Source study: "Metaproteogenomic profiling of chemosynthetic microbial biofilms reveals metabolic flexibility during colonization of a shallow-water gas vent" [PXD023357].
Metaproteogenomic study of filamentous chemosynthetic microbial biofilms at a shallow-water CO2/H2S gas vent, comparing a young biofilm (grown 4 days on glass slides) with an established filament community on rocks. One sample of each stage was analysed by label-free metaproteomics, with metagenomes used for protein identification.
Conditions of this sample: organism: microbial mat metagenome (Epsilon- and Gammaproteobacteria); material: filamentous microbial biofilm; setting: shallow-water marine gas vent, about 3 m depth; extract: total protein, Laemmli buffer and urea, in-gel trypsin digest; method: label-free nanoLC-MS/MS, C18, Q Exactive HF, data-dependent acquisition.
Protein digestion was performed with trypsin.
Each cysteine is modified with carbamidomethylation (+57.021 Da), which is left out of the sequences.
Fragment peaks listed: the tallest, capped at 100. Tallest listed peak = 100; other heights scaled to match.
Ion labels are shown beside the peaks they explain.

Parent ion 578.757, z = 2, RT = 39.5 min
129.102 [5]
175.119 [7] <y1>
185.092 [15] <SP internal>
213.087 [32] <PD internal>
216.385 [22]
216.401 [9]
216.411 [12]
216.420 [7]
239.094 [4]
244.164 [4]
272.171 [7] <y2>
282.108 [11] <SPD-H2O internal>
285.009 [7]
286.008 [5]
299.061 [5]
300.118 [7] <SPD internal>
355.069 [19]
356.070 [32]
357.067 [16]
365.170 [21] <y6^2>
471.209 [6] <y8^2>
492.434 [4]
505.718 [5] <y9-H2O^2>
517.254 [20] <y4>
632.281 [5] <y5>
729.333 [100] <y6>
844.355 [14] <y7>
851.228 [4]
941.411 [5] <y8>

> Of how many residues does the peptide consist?
Peptide length = 11 residues.

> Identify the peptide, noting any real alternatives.
1) AGSPDPDMNPR: confident, 99%

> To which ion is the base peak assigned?
m/z 729.333 represents y6, namely the last 6 residues (PDMNPR), charge 1+.

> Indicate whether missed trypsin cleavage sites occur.
Zero missed sites.

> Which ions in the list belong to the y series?
y1, y2, y4, y5, y6, y7 and y8.